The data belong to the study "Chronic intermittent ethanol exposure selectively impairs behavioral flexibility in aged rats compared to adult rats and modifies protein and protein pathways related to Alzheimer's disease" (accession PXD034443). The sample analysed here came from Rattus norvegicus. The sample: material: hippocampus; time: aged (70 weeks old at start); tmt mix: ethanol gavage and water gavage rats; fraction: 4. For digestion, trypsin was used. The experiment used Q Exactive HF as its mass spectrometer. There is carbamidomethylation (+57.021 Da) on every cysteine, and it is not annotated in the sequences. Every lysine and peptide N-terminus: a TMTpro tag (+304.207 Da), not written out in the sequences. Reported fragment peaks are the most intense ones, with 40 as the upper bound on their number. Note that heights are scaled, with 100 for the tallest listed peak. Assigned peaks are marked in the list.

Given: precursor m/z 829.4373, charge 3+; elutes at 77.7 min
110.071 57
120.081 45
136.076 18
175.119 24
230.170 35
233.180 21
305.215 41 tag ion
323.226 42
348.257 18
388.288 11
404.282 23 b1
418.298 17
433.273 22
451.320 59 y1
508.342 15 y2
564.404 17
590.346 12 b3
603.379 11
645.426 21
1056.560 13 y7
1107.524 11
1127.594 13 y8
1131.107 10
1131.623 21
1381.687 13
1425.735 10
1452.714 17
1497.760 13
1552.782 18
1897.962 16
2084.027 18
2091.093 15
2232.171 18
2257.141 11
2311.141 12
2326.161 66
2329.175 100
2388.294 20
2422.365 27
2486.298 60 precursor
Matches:
* VGEGPGVCWLAPEQTAGK with a sodium ion in place of a proton (+21.982 Da) (unlocalised) (confidence 0.40)
* something unlisted (confidence 0.60)
Neutral mass: 2485.290 Da